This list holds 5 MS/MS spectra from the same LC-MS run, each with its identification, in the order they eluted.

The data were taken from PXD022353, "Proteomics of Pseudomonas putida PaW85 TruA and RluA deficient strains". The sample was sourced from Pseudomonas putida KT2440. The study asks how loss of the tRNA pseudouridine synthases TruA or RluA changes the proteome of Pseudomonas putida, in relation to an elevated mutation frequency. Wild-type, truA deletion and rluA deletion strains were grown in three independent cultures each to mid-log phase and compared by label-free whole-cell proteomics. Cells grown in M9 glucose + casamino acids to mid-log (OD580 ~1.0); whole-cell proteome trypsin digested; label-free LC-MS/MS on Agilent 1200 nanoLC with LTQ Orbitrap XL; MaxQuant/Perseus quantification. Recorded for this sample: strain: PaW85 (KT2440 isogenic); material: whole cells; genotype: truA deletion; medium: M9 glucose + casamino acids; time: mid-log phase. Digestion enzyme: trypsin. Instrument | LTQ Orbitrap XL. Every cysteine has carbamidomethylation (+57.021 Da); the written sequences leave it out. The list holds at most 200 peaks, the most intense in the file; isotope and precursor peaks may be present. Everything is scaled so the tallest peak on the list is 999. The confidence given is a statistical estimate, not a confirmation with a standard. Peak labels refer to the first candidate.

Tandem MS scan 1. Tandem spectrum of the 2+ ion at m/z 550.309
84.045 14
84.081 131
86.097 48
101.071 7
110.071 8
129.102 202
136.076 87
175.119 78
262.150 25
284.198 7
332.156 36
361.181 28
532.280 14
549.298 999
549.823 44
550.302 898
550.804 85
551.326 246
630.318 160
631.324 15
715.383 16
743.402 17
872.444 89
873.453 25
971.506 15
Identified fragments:
y1 175.119
y2 262.150
y6 630.318
y7 743.402
y8 872.444
y9 971.506
imm E-H2O 84.045
imm K-NH3 84.081
imm L/I 86.097
y6 isotope 631.324
y8 isotope 873.453
Hits:
* KVEIPAAESR, probability 99%
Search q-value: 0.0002

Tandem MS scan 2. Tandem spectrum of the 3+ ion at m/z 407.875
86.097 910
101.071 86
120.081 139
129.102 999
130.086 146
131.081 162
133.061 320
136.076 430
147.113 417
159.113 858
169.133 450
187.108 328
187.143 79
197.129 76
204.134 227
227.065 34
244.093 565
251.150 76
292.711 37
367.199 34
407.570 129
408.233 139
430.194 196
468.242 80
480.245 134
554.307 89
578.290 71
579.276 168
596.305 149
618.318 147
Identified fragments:
y1 147.113
y3 367.199
y4 468.242
y5 596.305
b2 187.108
b4 430.194
y1-H2O 129.102
y1-NH3 130.086
y5-H2O 578.290
y5-NH3 579.276
a2 159.113
imm Q 101.071
imm Y 136.076
Hits:
* SVDQPVQTGYK, probability 99%
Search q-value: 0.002

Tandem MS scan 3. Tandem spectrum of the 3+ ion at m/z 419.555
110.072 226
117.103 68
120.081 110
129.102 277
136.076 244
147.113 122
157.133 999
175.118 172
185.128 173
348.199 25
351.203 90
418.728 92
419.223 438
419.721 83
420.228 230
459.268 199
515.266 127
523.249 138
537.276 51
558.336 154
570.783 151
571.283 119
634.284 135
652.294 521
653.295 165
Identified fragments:
y1 175.118
y4 459.268
y5 558.336
y6++ 348.199
y9++ 515.266
y10-NH3++ 570.783
imm H 110.072
imm Y 136.076
y10-NH3++ isotope 571.283
Hits:
* VQGYNHVLNGR, probability 99%
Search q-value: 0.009

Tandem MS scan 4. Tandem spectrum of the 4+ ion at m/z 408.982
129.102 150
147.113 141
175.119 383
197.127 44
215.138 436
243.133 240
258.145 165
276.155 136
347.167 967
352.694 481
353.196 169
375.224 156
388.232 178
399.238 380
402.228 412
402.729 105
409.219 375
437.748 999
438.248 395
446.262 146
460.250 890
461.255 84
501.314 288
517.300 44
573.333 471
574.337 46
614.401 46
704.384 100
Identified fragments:
y1 147.113
y2 276.155
y3 375.224
y4 446.262
y5 517.300
b6 704.384
b6++ 352.694
b7++ 402.228
b8++ 437.748
y1-H2O 129.102
y2-H2O 258.145
b3-H2O++ 175.119
int(IE-CO) 215.138
int(IE) 243.133
b6++ isotope 353.196
b7++ isotope 402.729
b8++ isotope 438.248
Hits:
* RPLAEHVAIEAAVEK, probability 98%
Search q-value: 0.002

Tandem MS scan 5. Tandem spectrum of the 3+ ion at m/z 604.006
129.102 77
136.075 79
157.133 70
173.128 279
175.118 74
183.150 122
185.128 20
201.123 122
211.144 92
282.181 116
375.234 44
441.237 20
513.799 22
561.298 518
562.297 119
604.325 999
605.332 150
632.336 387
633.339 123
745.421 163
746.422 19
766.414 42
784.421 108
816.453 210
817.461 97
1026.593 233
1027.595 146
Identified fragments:
y1 175.118
y3 375.234
y5 561.298
y6 632.336
y7 745.421
y8 816.453
y10 1026.593
y10++ 513.799
b2 201.123
b8 784.421
b8-H2O 766.414
a2 173.128
int(AL-CO) 157.133
int(LP-CO) 183.150
int(AL) 185.128
int(LP) 211.144
int(ALP) 282.181
y5 isotope 562.297
y6 isotope 633.339
y7 isotope 746.422
y8 isotope 817.461
y10 isotope 1027.595
Hits:
* TVADNVALPLALAGELSR, probability 90%
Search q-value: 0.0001